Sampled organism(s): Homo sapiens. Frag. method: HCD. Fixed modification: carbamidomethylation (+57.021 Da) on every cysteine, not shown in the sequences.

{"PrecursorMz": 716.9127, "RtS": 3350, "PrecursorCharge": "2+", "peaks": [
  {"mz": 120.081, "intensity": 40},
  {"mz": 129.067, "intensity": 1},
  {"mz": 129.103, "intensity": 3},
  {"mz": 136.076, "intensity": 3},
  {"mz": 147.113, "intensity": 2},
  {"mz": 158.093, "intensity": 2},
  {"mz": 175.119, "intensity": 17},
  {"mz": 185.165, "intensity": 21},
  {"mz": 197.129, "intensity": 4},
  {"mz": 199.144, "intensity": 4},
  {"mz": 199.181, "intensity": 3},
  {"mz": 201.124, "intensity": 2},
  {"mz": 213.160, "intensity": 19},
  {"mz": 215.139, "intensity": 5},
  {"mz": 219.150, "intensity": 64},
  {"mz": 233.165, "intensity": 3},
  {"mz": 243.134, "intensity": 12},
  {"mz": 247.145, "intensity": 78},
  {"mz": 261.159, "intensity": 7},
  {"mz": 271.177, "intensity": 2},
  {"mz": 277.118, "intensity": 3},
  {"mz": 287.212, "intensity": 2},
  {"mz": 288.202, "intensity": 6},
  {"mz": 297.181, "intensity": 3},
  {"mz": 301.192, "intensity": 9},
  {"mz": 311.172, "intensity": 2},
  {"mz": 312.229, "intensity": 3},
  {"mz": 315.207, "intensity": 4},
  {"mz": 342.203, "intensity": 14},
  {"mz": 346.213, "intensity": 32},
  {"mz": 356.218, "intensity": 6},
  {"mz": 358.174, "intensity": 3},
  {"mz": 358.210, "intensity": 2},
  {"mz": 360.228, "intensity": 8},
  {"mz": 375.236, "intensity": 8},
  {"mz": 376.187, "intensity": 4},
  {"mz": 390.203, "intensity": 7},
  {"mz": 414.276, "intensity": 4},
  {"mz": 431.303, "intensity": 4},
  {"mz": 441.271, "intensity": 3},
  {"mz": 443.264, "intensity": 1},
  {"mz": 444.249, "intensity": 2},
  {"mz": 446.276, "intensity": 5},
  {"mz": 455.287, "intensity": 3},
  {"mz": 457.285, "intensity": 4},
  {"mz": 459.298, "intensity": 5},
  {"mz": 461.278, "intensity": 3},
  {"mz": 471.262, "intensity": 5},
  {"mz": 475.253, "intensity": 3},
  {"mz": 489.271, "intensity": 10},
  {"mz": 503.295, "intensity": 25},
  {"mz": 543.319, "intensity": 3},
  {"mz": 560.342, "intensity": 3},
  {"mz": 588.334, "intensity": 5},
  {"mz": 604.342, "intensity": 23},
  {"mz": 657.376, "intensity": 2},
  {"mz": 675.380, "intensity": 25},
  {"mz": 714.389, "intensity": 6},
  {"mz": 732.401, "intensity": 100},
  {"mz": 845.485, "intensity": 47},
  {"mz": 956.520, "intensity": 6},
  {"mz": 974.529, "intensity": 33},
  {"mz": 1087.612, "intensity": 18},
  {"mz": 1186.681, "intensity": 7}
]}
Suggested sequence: FVVLELGATGASLR
Estimated probability: 0.99
Chemical formula: C65H109N17O19
Monoisotopic mass: 1431.8086 Da
Explained intensity: 86%
Bond coverage: 12 of 13
Source protein: Hexokinase-3 (HK3, P52790)
Taxon: Homo sapiens
Neutral mass: 1431.811 Da
Order not shown by the fragments: F1-V2
Fragment assignments: {"y1": 175.119, "y2": 288.202, "y3": 375.236, "y4": 446.276, "y5": 503.295, "y6": 604.342, "y7": 675.380, "y8": 732.401, "y9": 845.485, "y10": 974.529, "y11": 1087.612, "y12": 1186.681, "b2": 247.145, "b3": 346.213, "b4": 459.298, "b5": 588.334, "y1-NH3": 158.093, "y2-NH3": 271.177, "y3-NH3": 358.210, "y8-H2O": 714.389, "y10-H2O": 956.520, "a2": 219.150, "a4": 431.303, "a5": 560.342, "internal GA": 129.067, "internal VL-CO": 185.165, "internal VV": 199.144, "internal SL": 201.124, "internal VL": 213.160, "internal LE-CO": 215.139, "internal LE": 243.134, "internal VVL": 312.229, "internal VLE": 342.203, "internal LEL": 356.218, "internal VVLE": 441.271, "internal VLEL": 455.287, "imm F": 120.081}